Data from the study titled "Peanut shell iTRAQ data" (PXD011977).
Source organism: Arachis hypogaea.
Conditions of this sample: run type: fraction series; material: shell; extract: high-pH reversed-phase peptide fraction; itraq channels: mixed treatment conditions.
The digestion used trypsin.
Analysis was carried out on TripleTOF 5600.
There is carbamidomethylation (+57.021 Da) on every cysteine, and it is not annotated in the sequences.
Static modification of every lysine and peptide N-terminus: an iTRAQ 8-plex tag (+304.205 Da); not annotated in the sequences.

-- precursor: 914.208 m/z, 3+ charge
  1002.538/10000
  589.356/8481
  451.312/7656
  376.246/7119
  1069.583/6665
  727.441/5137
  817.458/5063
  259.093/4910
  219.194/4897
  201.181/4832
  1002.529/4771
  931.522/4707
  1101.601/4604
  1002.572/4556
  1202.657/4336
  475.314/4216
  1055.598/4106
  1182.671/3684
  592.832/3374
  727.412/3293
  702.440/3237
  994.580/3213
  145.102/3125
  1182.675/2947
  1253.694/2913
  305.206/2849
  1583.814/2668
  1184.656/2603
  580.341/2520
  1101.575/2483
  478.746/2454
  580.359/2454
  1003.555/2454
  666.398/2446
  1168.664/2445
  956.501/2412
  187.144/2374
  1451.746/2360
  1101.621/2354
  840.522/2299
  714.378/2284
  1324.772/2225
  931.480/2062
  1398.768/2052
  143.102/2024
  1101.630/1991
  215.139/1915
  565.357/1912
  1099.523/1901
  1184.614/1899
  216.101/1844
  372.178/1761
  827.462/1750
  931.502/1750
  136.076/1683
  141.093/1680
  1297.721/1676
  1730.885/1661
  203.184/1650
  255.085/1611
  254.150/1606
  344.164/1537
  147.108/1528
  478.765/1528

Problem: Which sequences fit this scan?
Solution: AVNIDNAVTLTGVISQIFEK (prob. 0.99)

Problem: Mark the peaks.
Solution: 376.246 [b1] | 451.312 [y1] | 475.314 [b2] | 580.359 [y2] | 589.356 [b3] | 702.440 [b4] | 727.441 [y3] | 817.458 [b5] | 840.522 [y4] | 931.522 [b6] | 1002.538 [b7] | 1055.598 [y6] | 1101.621 [b8] | 1168.664 [y7] | 1184.656 [b9-H2O] | 1202.657 [b9] | 1297.721 [b10-H2O] | 1324.772 [y9] | 1398.768 [b11-H2O]
Likely interfering peptide: QSHGIELIASENFTSFAVIEALGSALTNK/4 at m/z 914.76, with 565.357 [y2] | 714.378 [b4] | 827.462 [b5] | 956.501 [b6] | 994.580 [y7] | 1069.583 [b7] | 1182.671 [b8] | 1583.814 [b12] | 1730.885 [b13]